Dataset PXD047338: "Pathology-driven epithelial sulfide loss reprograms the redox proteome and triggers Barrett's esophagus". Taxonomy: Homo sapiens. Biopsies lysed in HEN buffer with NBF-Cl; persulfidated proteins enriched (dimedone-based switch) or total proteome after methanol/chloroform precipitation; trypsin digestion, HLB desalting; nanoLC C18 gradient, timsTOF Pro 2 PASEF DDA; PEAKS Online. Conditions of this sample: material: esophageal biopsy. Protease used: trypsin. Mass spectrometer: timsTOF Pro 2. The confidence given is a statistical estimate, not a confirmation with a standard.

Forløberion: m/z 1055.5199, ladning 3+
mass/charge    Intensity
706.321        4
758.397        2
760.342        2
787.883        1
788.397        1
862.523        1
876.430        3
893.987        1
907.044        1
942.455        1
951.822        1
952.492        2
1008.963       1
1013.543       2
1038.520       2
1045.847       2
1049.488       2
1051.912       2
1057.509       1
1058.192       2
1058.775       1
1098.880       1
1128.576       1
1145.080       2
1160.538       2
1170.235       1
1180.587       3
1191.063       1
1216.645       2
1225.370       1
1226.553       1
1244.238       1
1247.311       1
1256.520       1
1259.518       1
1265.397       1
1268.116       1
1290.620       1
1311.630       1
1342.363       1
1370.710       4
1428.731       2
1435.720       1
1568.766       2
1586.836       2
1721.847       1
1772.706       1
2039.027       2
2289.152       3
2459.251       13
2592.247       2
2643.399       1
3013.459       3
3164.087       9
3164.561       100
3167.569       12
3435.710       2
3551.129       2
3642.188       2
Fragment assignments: 2289.152 [y21]; 1145.080 [y21^2+]; 1180.587 [y22^2+]; 2459.251 [y23]; 2643.399 [y25]; 1370.710 [y26^2+]; 706.321 [b6]; 876.430 [b8]; 758.397 [y6-18]; 3164.561 [p]
Hits:
1. YM[Oxidation]NPAIVAPDAFDIIDLSAGGQLTTDQRR, probability 0.35
Measured neutral mass: 3163.538 Da